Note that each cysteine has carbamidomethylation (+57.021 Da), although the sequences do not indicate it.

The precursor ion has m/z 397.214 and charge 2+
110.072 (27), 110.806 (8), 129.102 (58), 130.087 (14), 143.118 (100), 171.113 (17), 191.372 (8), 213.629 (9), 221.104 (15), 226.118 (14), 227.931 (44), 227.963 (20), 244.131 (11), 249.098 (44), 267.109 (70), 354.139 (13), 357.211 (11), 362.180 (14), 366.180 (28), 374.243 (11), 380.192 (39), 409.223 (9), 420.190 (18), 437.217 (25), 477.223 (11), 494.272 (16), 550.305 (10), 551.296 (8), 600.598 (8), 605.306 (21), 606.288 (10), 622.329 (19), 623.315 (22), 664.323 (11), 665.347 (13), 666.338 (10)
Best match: AVEHIN(-nh3)K
How sure: fair, 75%
Runners-up: n/a
Observed mass: 792.413 Da
Annotation: 110.072 imm H; 129.102 y1-H2O; 130.087 y1-NH3; 143.118 a2; 171.113 b2; 226.118 y2-H2O; 244.131 y2; 357.211 y3; 362.180 EHI-H2O internal; 366.180 VEH internal; 380.192 EHI internal; 409.223 a4; 437.217 b4; 494.272 y4; 550.305 b5; 605.306 y5-H2O; 606.288 y5-NH3; 623.315 y5

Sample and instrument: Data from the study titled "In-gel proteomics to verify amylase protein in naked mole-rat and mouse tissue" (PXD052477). Species in the dataset: Mus musculus and Heterocephalus glaber. Sample details: extract: in-gel tryptic digest. Peptides were generated by digestion with trypsin. The measurements used Orbitrap Exploris 480 as the mass spectrometer and HCD for fragmentation.